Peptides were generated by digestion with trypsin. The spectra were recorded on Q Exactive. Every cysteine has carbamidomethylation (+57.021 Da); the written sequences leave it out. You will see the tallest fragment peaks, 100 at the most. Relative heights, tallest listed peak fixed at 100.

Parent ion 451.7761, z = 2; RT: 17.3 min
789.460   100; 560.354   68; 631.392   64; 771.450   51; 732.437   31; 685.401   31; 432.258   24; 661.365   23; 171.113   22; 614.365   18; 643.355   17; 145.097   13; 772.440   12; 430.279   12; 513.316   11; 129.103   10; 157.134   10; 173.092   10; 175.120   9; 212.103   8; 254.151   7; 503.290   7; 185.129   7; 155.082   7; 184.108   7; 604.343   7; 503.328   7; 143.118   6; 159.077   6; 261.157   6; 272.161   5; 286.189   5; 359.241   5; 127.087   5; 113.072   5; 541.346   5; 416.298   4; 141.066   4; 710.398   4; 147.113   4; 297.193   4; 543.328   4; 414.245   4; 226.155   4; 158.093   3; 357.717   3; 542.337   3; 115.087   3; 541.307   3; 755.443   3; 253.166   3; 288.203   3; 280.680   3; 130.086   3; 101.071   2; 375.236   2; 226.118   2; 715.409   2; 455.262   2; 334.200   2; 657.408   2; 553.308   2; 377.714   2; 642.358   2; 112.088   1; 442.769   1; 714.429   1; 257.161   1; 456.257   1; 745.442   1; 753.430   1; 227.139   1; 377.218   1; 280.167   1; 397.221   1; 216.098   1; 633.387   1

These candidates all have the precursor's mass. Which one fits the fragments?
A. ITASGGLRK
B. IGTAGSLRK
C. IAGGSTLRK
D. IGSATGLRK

B.

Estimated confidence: 99%
Interpreted peaks: y8 at 789.460 | y5 at 560.354 | y6 at 631.392 | y8-H2O at 771.450 | y7 at 732.437 | b2 at 171.113 | y6-NH3 at 614.365 | int(TA-CO) at 145.097 | y8-NH3 at 772.440 | y1-H2O at 129.103 | int(TA) at 173.092 | b3-H2O at 254.151 | int(TA-H2O) at 155.082 | y4 at 503.328 | a2 at 143.118 | int(GT) at 159.077 | b3 at 272.161 | y2-NH3 at 286.189 | y3 at 416.298 | int(GT-H2O) at 141.066 | y1 at 147.113 | y5-NH3 at 543.328 | int(GSLR) at 414.245 | y7-H2O²⁺ at 357.717 | y5-H2O at 542.337 | y5²⁺ at 280.680 | y1-NH3 at 130.086 | y7-NH3 at 715.409 | immonium R-NH3 at 112.088 | p-H2O²⁺ at 442.769 | y7-H2O at 714.429 | int(AGS) at 216.098